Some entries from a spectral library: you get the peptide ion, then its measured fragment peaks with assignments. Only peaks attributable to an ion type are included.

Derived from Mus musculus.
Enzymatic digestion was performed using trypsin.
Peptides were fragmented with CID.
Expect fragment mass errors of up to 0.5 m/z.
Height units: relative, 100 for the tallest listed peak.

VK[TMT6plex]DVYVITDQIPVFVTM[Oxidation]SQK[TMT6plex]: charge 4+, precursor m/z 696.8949
x=376.33 y=38 "y1"
x=418.00 y=13 "b5++"
x=420.35 y=12 "y5++"
x=467.42 y=28 "b6++"
x=504.47 y=11 "y2"
x=574.32 y=18 "b8++ or y3-NH3"
x=591.41 y=25 "y3"
x=641.61 y=98 "y9++"
x=671.44 y=14 "b4"
x=738.55 y=12 "y4"
x=743.70 y=13 "b11-H2O++"
x=752.74 y=100 "b11++"
x=819.74 y=28 "y12++"
x=834.63 y=18 "b5"
x=870.37 y=46 "y13++"
x=926.91 y=15 "y14++"
x=933.58 y=17 "b6"
x=973.97 y=17 "b15++"
Posterior probability: 0.98

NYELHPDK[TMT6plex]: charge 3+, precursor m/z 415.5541
x=250.20 y=22 "a2"
x=278.17 y=12 "b2"
x=294.86 y=9 "y3++"
x=363.39 y=12 "y4++"
x=407.25 y=3 "b3"
x=409.91 y=10 "p-H2O+++"
x=419.94 y=14 "y5++"
x=475.47 y=27 "y6-H2O++"
x=484.49 y=100 "y6++"
x=566.00 y=21 "y7++"
x=588.42 y=11 "y3"
x=589.46 y=2 "y3 M+1"
Posterior probability: 0.99

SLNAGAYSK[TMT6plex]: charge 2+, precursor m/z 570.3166
x=315.24 y=8 "b3"
x=376.36 y=44 "y1"
x=386.30 y=18 "b4"
x=425.31 y=9 "b5-H2O"
x=443.30 y=7 "b5"
x=463.40 y=89 "y2"
x=464.42 y=9 "y2 M+1"
x=470.45 y=42 "y7++"
x=496.34 y=25 "b6-H2O"
x=514.34 y=33 "b6"
x=515.29 y=6 "b6 M+1"
x=561.61 y=67 "p-H2O++"
x=626.48 y=100 "y3"
x=627.45 y=20 "y3 M+1"
x=659.41 y=9 "b7-H2O"
x=660.40 y=25 "b7-NH3"
x=661.38 y=6 "b7-NH3 M+1"
x=677.41 y=24 "b7"
x=678.47 y=9 "b7 M+1"
x=697.54 y=22 "y4"
x=747.41 y=11 "b8-NH3"
x=754.51 y=47 "y5"
x=755.47 y=10 "y5 M+1"
x=764.42 y=13 "b8"
x=825.55 y=18 "y6"
Posterior probability: 0.99